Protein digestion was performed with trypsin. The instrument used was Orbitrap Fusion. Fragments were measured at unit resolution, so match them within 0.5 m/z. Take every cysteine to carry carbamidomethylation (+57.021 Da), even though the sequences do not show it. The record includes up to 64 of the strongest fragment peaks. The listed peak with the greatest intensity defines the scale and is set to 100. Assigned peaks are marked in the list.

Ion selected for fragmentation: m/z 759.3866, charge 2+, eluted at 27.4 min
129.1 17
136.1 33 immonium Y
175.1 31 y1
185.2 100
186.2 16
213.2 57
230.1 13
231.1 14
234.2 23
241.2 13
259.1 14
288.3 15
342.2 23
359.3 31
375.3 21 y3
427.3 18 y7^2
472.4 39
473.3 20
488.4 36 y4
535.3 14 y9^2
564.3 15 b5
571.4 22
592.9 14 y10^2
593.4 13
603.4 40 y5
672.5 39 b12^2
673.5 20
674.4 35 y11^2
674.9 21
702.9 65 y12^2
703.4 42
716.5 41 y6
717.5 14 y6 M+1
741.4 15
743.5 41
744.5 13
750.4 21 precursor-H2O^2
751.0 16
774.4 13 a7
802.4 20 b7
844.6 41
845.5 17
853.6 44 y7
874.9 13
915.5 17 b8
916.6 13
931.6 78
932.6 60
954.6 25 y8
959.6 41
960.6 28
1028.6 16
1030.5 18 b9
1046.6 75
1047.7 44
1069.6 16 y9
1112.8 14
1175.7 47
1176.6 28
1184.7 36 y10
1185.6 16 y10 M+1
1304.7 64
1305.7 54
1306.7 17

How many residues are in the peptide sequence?
13 amino acid residues.

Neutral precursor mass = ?
1516.759 Da, the result of (m/z minus 1.00728) times 2.

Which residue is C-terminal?
R, arginine.

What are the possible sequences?
1. IGYDDTHIDILSR | 0.99

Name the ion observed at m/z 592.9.
m/z 592.9 is assigned as y10^2, that is, the last 10 residues (DDTHIDILSR), charge 2+.

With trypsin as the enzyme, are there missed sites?
There are none.

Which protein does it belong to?
SMC domain protein (Nmar_1245, A9A1G2), residues 190 to 202.

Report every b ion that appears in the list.
b5, b7, b8, b9 and b12.